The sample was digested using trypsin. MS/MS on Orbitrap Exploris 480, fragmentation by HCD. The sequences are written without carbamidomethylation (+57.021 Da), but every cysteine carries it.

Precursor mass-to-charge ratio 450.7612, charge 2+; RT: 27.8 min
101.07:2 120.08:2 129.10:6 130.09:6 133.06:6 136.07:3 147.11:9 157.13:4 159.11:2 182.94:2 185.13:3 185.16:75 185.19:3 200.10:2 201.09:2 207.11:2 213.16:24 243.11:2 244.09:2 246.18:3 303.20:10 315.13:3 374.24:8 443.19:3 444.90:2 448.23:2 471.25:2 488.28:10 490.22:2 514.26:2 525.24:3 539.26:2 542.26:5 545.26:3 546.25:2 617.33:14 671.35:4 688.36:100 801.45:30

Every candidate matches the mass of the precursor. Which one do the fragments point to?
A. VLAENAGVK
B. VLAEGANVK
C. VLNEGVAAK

A (VLAENAGVK).

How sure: 99%
Peak assignments: 129.10 y1-H2O, 130.09 y1-NH3, 147.11 y1, 185.16 a2, 201.09 int. AE, 213.16 b2, 243.11 int. NAG, 244.09 int. EN, 246.18 y2, 303.20 y3, 315.13 int. AEN, 374.24 y4, 488.28 y5, 617.33 y6, 671.35 y7-NH3, 688.36 y7, 801.45 y8